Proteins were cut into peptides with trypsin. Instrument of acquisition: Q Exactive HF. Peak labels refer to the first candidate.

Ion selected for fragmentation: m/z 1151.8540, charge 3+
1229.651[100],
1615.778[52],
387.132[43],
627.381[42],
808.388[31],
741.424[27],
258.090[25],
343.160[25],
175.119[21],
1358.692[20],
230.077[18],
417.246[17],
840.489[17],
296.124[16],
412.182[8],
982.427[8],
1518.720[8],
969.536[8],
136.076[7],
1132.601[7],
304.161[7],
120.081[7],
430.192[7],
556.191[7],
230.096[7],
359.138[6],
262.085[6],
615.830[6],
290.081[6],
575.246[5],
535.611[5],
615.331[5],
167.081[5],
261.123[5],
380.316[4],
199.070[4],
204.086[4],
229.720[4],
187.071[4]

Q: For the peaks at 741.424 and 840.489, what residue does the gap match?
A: The difference is 99.065, which corresponds to valine (V), residue mass 99.068.

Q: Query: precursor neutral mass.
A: 3452.540 Da, found by subtracting 1.00728 from the m/z and multiplying the difference by 3.

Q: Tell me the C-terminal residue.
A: Residue: arginine (R).

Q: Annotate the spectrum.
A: 120.081 (immonium F) | 136.076 (immonium Y) | 175.119 (y1) | 230.077 (b2) | 230.096 (int(PC(+57.02)-28)) | 258.090 (int(PC(+57.02))) | 261.123 (int(PY)) | 262.085 (int(NM(+15.99))) | 290.081 (int(C(+57.02)E)) | 304.161 (y2) | 343.160 (b3) | 359.138 (int(TPC(+57.02))) | 387.132 (int(PC(+57.02)E)) | 412.182 (b4-18) | 417.246 (y3) | 430.192 (b4) | 556.191 (int(NM(+15.99)M(+15.99)F)) | 575.246 (b5-18) | 615.331 (y10^2+) | 615.830 (y10^2+ 13C) | 627.381 (y5) | 741.424 (y6) | 808.388 (y13^2+) | 840.489 (y7) | 969.536 (y8) | 982.427 (b9) | 1132.601 (y9) | 1229.651 (y10) | 1358.692 (y11) | 1518.720 (y12) | 1615.778 (y13)

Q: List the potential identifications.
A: NDLSYAGNFLNM(+15.99)M(+15.99)FSTPC(+57.02)EPYEVNPILER (almost certain)

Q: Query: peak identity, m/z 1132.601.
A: Assignment for m/z 1132.601: y9, i.e. the last 9 residues (YEVNPILER), charge 1+.